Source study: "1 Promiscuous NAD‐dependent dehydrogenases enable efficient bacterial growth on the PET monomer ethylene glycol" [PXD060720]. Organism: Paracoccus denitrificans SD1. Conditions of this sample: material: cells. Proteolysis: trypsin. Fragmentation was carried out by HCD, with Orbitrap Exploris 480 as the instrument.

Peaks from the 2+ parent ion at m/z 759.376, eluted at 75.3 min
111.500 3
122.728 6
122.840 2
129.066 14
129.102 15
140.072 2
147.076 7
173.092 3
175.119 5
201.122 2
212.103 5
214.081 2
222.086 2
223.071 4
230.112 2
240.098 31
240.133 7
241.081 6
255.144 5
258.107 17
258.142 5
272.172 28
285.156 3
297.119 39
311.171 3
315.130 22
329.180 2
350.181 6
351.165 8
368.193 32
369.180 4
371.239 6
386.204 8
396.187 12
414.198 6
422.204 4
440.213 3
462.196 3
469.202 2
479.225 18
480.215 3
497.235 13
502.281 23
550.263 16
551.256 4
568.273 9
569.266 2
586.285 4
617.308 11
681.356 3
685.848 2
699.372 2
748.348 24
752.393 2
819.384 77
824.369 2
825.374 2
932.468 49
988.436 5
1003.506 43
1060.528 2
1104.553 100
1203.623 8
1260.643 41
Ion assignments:
y1+ 175.119
y2+ 272.172
y3+ 371.239
y4+ 502.281
y5+ 617.308
y6+ 748.348
y7+ 819.384
y8+ 932.468
y9+ 1003.506
y10+ 1104.553
y11+ 1203.623
y12+ 1260.643
b2+ 258.107
b3+ 315.130
b4+ 414.198
b6+ 586.285
b7+ 699.372
y2-NH3+ 255.144
y13-H2O++ 685.848
b2-H2O+ 240.098
b2-NH3+ 241.081
b3-H2O+ 297.119
b4-H2O+ 396.187
b5-H2O+ 497.235
b6-H2O+ 568.273
b7-H2O+ 681.356
b8-H2O+ 752.393
a2+ 230.112
a4+ 386.204
int(TA) 173.092
int(VT) 201.122
int(GVT-H2O) 240.133
int(GVT) 258.142
int(QGV) 285.156
int(GVTA) 329.180
Proposed peptides:
1. EQGVTAIAMDMVPR, probability 0.99
Modified residues: none; Calculated monoisotopic mass: 1516.7378 Da; Bonds covered: 12 of 13; Measured neutral mass: 1516.737 Da